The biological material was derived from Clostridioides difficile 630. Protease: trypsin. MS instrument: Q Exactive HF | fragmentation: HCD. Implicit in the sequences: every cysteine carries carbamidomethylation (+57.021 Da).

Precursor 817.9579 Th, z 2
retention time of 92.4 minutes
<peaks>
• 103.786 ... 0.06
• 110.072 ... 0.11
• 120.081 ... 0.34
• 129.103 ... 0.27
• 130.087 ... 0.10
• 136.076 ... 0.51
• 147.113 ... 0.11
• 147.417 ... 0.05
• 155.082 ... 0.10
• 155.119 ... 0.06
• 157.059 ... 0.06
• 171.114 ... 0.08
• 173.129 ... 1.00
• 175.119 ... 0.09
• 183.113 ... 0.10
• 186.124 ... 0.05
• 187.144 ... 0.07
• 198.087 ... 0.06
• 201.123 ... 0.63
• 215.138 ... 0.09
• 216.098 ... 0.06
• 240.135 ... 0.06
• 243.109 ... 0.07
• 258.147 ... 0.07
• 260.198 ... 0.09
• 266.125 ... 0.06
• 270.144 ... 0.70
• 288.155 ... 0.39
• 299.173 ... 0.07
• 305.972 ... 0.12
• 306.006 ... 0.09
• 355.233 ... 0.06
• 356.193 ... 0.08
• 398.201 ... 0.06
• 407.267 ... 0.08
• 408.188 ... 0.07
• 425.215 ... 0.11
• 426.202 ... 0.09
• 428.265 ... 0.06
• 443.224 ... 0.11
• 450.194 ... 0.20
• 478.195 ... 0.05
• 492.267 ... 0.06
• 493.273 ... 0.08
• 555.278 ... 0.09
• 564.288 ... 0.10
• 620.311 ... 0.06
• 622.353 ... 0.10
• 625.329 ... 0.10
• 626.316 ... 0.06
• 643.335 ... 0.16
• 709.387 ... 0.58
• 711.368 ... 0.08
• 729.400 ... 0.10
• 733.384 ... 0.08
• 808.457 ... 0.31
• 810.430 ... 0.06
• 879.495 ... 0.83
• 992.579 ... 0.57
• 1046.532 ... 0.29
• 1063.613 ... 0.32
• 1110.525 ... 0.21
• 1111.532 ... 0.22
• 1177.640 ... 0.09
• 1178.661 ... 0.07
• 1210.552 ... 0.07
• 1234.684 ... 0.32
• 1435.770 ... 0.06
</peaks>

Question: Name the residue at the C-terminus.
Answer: Lysine (K).

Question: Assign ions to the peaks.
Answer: y1 +K (147.113); y2 +I (260.198); y3 +F (407.267); y5 +TN (622.353); y6 +S (709.387); y7 +V (808.457); y8 +A (879.495); y9 +I (992.579); y10 +A (1063.613); y12 +GN (1234.684); b2 +SL (201.123); b3 +S (288.155); b7 (643.335); y1-H2O (129.103); y1-NH3 (130.087); b2-H2O (183.113); b3-H2O (270.144); b6-NH3 (555.278); b7-H2O (625.329); b7-NH3 (626.316); b9-NH3 (810.430); a2 (173.129); internal LG (171.114); internal TN-H2O (198.087); internal TN (216.098); internal SLG-H2O (240.135); internal GNA (243.109); internal SLG (258.147); internal NAI (299.173); internal AIAV (355.233); internal LGNA (356.193); imm(F) (120.081)

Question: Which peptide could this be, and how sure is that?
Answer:
* SLSLGNAIAVSTNFIK	99%

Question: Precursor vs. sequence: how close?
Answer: Calc. m/z 817.9592, error -1.6 ppm.

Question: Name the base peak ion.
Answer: m/z: 173.129 | Ion: a2 | Description: the first 2 residues (SL), charge 1+, minus CO

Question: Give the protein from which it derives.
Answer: Uncharacterized protein (CD630_32890, Q180D2), residues 2 to 17.